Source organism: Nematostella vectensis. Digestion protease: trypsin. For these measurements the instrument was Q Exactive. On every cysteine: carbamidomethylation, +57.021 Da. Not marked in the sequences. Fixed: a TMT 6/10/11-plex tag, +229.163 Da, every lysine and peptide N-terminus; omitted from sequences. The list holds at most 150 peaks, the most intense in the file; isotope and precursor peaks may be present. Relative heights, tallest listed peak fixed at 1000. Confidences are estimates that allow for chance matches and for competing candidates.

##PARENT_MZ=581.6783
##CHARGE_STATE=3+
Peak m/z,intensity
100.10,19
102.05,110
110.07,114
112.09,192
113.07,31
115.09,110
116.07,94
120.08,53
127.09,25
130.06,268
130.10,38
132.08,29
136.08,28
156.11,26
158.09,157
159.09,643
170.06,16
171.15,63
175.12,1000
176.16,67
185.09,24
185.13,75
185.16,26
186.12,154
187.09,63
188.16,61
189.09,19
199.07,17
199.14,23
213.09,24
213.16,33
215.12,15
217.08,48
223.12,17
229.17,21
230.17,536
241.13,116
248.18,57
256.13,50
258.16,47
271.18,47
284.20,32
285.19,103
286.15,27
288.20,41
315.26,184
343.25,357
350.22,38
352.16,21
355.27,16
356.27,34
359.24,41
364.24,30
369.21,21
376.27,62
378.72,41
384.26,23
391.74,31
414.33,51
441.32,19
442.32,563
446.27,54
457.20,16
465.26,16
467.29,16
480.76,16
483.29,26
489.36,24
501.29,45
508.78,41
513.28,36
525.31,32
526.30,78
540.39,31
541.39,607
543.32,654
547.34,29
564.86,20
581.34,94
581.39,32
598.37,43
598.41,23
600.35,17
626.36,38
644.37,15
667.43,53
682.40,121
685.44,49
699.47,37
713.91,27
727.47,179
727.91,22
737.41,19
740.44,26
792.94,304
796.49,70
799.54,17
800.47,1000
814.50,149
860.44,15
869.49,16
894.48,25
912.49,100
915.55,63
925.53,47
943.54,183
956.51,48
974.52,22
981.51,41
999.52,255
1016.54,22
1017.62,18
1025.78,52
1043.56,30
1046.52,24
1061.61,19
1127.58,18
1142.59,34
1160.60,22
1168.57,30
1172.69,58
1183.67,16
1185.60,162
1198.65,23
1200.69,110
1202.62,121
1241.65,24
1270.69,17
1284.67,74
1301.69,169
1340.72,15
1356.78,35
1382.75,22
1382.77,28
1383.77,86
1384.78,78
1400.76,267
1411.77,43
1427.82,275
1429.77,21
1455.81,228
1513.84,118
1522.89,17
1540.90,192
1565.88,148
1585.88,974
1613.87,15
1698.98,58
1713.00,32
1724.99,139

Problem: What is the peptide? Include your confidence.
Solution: LVVWSETRPSALR
Chance of being right: 99%

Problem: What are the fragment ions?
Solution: {"175.12": "y1+", "288.20": "y2+", "359.24": "y3+", "446.27": "y4+", "543.32": "y5+", "350.22": "y6++", "800.47": "y7+", "465.26": "y8++", "1016.54": "y9+", "508.78": "y9++", "1202.62": "y10+", "1301.69": "y11+", "1400.76": "y12+", "343.25": "b1+", "442.32": "b2+", "541.39": "b3+", "727.47": "b4+", "814.50": "b5+", "943.54": "b6+", "1200.69": "b8+", "1455.81": "b11+", "158.09": "y1-NH3+", "271.18": "y2-NH3+", "215.12": "y4-NH3++", "525.31": "y5-H2O+", "526.30": "y5-NH3+", "682.40": "y6-NH3+", "391.74": "y7-H2O++", "912.49": "y8-NH3+", "999.52": "y9-NH3+", "1185.60": "y10-NH3+", "1284.67": "y11-NH3+", "1382.75": "y12-H2O+", "796.49": "b5-H2O+", "925.53": "b6-H2O+", "1183.67": "b8-NH3+", "315.26": "a1+", "414.33": "a2+", "699.47": "a4+", "915.55": "a6+", "1172.69": "a8+", "1427.82": "a11+", "171.15": "int. VV-CO", "185.09": "int. PS", "185.13": "int. AL", "189.09": "int. SE-CO", "199.07": "int. SE-H2O", "199.14": "int. VV", "217.08": "int. SE", "256.13": "int. PSA", "258.16": "int. TR", "286.15": "int. VW", "369.21": "int. PSAL", "102.05": "Imm-E", "112.09": "Imm-R-NH3", "159.09": "Imm-W", "230.17": "intact tag"}

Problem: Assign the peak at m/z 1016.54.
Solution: It is y9+ at m/z 1016.54: the last 9 residues (SETRPSALR), charge 1+.